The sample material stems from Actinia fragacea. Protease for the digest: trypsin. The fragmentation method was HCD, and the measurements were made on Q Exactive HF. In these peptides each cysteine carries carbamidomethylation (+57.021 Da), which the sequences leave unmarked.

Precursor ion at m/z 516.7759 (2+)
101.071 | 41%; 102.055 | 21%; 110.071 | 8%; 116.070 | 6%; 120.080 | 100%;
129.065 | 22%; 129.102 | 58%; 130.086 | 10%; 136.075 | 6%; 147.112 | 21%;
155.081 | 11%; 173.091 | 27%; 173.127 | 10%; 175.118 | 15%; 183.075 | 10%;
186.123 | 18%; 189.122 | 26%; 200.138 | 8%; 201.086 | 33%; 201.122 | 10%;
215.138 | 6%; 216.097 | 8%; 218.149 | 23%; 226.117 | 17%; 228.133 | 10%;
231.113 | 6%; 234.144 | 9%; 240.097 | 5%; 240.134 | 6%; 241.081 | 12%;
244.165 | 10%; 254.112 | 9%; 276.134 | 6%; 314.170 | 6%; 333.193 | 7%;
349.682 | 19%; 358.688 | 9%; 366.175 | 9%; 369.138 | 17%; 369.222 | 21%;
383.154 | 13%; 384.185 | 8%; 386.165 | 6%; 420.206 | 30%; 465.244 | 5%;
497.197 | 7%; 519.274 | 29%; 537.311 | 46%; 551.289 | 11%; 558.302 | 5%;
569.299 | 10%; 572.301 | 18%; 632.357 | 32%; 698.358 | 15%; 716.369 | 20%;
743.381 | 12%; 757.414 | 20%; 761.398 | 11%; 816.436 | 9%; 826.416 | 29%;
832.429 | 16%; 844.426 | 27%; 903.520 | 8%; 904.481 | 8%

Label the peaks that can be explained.
189.122 -> y2; 572.301 -> y6; 757.414 -> y8; 904.481 -> y9; 129.065 -> b2; 276.134 -> b3; 558.302 -> b6; 743.381 -> b8; 844.426 -> b9; 826.416 -> b9-H2O; 101.071 -> a2; 816.436 -> a9; 333.193 -> FGK internal; 384.185 -> PQGT internal; 120.080 -> F immonium

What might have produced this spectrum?
GAFGKPQGTVA [0.99]